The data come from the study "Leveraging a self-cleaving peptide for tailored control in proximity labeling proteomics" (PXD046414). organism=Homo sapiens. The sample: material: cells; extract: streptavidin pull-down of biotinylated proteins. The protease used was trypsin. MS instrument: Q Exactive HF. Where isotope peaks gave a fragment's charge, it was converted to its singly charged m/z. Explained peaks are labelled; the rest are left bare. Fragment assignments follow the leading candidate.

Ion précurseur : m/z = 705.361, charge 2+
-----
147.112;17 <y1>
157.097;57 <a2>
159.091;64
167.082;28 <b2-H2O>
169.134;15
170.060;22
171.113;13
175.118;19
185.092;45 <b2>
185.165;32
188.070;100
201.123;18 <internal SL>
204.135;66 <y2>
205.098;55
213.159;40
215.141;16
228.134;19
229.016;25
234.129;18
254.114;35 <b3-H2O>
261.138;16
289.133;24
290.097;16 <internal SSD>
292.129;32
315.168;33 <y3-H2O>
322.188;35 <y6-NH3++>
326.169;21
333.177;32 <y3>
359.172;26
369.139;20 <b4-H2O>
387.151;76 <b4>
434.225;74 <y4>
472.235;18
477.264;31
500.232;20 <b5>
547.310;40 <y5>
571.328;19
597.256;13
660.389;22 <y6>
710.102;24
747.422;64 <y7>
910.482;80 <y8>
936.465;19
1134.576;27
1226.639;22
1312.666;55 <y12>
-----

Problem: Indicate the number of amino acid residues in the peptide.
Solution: Its length is 13 residues.

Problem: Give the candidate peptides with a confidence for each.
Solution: PSSDLYSLLTEGK (near certain)

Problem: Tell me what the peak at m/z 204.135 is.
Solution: The peak at m/z 204.135 is the ion y2, which here means the last 2 residues (GK), charge 1+.